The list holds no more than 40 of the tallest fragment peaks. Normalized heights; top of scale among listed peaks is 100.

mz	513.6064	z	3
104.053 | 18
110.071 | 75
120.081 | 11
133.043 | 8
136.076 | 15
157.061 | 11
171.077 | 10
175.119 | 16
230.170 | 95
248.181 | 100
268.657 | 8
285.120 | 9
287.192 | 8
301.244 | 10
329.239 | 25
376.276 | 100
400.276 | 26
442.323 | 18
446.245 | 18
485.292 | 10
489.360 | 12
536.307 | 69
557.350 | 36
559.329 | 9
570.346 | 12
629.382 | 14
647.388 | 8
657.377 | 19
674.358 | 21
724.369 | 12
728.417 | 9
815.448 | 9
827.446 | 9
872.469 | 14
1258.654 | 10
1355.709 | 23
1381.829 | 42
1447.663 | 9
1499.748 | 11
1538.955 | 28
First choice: (+229.16)-VIDNGSGMC(+57.02)K(+229.16)
P(correct): 99%
Next best: none close
Modifications: a TMT 6/10/11-plex tag on the N-terminus, carbamidomethylation on C9 and a TMT 6/10/11-plex tag on K10 | Chemical formula: C58[13C]8H113N15[15N]2O20S2 | Calculated monoisotopic mass: 1537.7998 Da | Matched intensity: 45% | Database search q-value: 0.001 | Measured neutral mass: 1537.797 Da | Specificity: one end was not made by the enzyme | Residues the ladder does not order: N4-G5
Assigned peaks: [(104.05, "imm(M)"), (133.04, "imm(C(cam))"), (230.17, "intact tag"), (268.66, "y2++"), (301.24, "a1"), (329.24, "b1"), (376.28, "y1"), (442.32, "b2"), (536.31, "y2"), (557.35, "b3"), (724.37, "y4"), (728.42, "b5"), (815.45, "b6"), (872.47, "b7")]

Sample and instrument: Material from Homo sapiens was analysed. Conditions of this sample: material: esophageal biopsy; multiplexed: Barrett's esophagus, paired adjacent normal and non-Barrett's control biopsies. Protein cleavage by trypsin. These spectra were measured on Q Exactive HF-X. Fragments with a clear isotope pattern were recalculated as singly charged ions.